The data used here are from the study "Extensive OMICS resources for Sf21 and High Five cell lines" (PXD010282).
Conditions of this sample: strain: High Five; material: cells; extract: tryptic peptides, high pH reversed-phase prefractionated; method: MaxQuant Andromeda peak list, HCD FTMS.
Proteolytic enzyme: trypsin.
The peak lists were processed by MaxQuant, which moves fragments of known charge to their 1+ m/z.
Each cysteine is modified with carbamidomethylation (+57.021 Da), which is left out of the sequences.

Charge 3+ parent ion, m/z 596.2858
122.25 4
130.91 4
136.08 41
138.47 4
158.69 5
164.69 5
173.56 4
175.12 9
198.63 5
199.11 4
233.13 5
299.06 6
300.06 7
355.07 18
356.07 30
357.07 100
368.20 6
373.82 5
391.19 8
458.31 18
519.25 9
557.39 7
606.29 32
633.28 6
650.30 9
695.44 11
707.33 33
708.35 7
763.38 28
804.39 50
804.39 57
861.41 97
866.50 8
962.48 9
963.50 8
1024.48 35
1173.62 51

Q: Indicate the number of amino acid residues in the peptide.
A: Residue count: 15.

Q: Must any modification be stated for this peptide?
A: Yes. Modification list: oxidation on M1.

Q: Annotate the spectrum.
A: 861.41 [y8]; 804.39 [y7]; 136.08 [Y immonium]; 1024.48 [y9]; 707.33 [y6]; 606.29 [y5]; 763.38 [b6]; 519.25 [y4]; 175.12 [y1]; 650.30 [b5]; 391.19 [y3]; 633.28 [b5-NH3]; 199.11 [internal-PT]

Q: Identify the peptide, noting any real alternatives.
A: M(+15.99)NKPYIYGPTSQSER, 99%

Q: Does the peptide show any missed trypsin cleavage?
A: Missed sites: 0.

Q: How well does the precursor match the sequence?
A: Computed m/z 596.2858, giving 0.0 ppm error.

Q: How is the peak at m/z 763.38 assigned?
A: The ion b6 accounts for m/z 763.38: the first 6 residues (MNKPYI), charge 1+.

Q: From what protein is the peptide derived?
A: General transcription and DNA repair factor IIH helicase/translocase subunit XPB (SFRICE_006290, A0A2H1W7N6, Spodoptera frugiperda), residues 319 to 333; the same sequence is also encoded elsewhere (other genes: 2).